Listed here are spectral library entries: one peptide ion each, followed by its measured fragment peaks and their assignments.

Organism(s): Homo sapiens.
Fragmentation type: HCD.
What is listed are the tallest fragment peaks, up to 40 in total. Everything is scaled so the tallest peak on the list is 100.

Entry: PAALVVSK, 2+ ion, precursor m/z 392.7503
110.072=5 120.082=2 129.103=32(y1-H2O) 130.087=13(y1-NH3)
136.076=12 141.103=65(a2) 147.113=24(y1) 149.024=43
167.034=6 169.098=54(b2) 175.120=3 185.129=9(int. AL)
185.165=11(int. LV-CO) 187.108=2(int. VS) 213.161=2(int. LV) 216.135=14(y2-H2O)
234.145=52(y2) 239.177=2 240.135=35(b3) 256.166=19(int. AAL)
284.197=22(int. ALV) 305.992=15 325.225=11(a4) 327.240=6
333.214=38(y3) 353.219=34(b4) 355.234=24(int. AALV) 355.272=4
383.266=8(int. ALVV) 424.294=7(a5) 426.307=2 432.282=19(y4)
452.287=33(b5) 454.304=11 457.189=5 470.299=3
545.366=18(y5) 551.359=7(b6) 616.405=87(y6) 687.441=100(y7)
Conf.: firm

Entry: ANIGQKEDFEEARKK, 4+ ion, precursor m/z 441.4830
102.055=26(E immonium) 110.071=11 120.081=39(F immonium) 129.102=75(y1-H2O)
141.066=45 158.093=14(a2) 169.061=49(b2-NH3) 183.113=11
186.087=100(b2) 200.140=52 251.677=21(y4 2+) 254.150=21(y6 3+)
316.199=12(y5 2+) 454.253=25(y7 2+) 463.912=12 464.240=32
477.244=14 482.917=15 483.247=33 488.921=86(y12 3+)
502.347=27(y4) 511.766=17(y8 2+) 526.615=53(y13 3+) 529.946=14
552.950=19 553.281=24 558.256=15(b10-NH3 2+) 558.955=49
564.630=13(y14 3+) 567.285=13(y9-H2O 2+) 576.289=36(y9 2+) 631.390=47(y5)
640.335=74(y10 2+) 723.867=12(y12-H2O 2+) 724.368=25(b7-NH3) 732.876=94(y12 2+)
760.435=24(y6) 907.509=13(y7) 1022.535=11(y8) 1151.564=17(y9)
Conf.: firm

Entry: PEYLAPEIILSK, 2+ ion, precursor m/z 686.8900
102.055=6(E immonium) 112.051=5 115.087=5 120.081=24
129.102=20(y1-H2O) 130.086=5(y1-NH3) 136.075=23(Y immonium) 147.113=22(y1)
152.056=12 171.149=12 173.128=5(int. LS-CO) 175.119=6
199.107=56(a2) 201.123=4(int. LS) 227.102=100(b2) 234.123=10
234.144=17(y2) 244.165=12 262.118=4 265.118=4
298.140=6(int. APE) 340.186=21(int. PEI) 347.228=15(y3) 359.028=6
390.165=56(b3) 411.223=5(int. LAPE) 453.269=13(int. PEII) 460.314=7(y4)
475.253=11(a4) 503.248=13(b4) 546.288=4(a5) 566.354=6(int. PEIIL)
573.393=6(y5) 574.286=14(b5) 585.299=4 799.491=52(y7)
870.527=36(y8) 943.514=5 983.614=20(y9) 1146.677=28(y10)
Conf.: firm

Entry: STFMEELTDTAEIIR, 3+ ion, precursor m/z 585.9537
102.055=23(E immonium) 110.072=56 116.071=41 120.081=100(F immonium)
129.103=15 136.076=26 143.082=23 161.092=32(a2)
171.077=16(b2-H2O) 173.093=12(int. TA) 175.119=46(y1) 189.087=44(b2)
197.129=14(int. LT-H2O) 199.181=23 201.087=14(int. AE) 203.118=20
215.139=21(int. LT) 217.082=22(int. TD) 242.150=32 243.134=17(int. EL)
251.122=26(int. FM-CO) 259.093=20(int. EE) 261.091=22(int. ME) 279.116=15(int. FM)
288.203=26(y2) 318.146=30(b3-H2O) 336.156=20(b3) 390.133=22(int. MEE)
401.288=49(y3) 463.704=21 530.331=95(y4) 537.201=12(int. FMEE)
601.367=90(y5) 702.415=66(y6) 725.281=14(b6) 799.431=16(y7-H2O)
816.409=24 817.445=69(y7) 900.480=24(y8-H2O) 918.490=43(y8)
Conf.: firm